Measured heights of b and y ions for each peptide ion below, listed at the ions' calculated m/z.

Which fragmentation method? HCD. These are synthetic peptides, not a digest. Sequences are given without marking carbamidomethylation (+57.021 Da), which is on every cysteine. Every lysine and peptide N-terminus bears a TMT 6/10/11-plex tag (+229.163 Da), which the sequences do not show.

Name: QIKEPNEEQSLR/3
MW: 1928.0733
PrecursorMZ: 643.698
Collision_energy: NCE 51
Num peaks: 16
175.119 81 y1
288.203 10 y2
358.229 100 b1
375.235 10 y3
414.789 18 b3++
471.313 31 b2
479.310 29 b4++
503.294 23 y4
527.837 4 b5++
584.858 21 b6++
632.336 16 y5
649.379 11 b7++
713.901 3 b8++
761.379 5 y6
972.474 29 y8
1101.517 2 y9

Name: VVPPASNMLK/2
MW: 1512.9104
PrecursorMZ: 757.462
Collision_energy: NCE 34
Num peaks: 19
329.239 60 b1
376.276 23 y1
428.307 100 b2
489.360 7 y2
495.286 5 y7++
525.360 3 b3
543.813 61 y8++
593.347 3 y9++
620.400 3 y3
693.450 3 b5
734.443 5 y4
780.482 2 b6
821.475 7 y5
892.512 5 y6
989.565 15 y7
1025.565 3 b8
1086.618 96 y8
1138.649 2 b9
1185.686 18 y9

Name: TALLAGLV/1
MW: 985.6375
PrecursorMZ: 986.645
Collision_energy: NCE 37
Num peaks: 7
331.218 31 b1
402.255 89 b2
515.339 100 b3
628.423 45 b4
699.460 19 b5
756.482 18 b6
869.566 3 b7